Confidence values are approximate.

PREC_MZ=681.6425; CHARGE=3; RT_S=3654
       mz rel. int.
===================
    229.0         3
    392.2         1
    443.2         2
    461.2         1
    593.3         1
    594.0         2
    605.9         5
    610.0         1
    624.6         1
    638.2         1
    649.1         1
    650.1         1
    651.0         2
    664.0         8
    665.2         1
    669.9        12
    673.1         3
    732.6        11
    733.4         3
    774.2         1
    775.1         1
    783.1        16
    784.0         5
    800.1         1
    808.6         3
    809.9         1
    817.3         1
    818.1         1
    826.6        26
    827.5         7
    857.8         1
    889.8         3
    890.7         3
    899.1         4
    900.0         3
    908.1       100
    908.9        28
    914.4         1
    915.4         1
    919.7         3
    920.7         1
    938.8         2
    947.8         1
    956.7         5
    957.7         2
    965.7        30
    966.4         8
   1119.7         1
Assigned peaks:
651.0 y10 2+
732.6 y11 2+ +Y
783.1 y12 2+ +T
826.6 y13 2+ +S
908.1 y14 2+ +Y
605.9 y14 3+
965.7 y15 2+ +D
229.0 b2 +ID
Best match: IDYSTYNYDYLSHNFK
Est. probability: 0.99
Other contenders: none
PTMs: none; Formula: C95H127N21O30; Monoisotopic mass: 2041.9058 Da; Error: -0.0 ppm; Explained intensity: 60%; Bonds covered: 6 of 15; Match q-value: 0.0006; From protein: Zinc-ribbon domain-containing protein (SAMN02745229_03081, A0A1M6B3I8); Residues: 430-445; Taxon: Butyrivibrio fibrisolvens; Precursor neutral mass: 2041.906 Da; Residues the ladder does not order: N7-K16

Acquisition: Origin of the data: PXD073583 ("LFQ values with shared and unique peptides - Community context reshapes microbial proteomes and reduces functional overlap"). The sample: medium: YCFA medium. Cleavage enzyme: trypsin. Fragmentation type: CID. The fragment scans are low resolution (about ±0.5 m/z).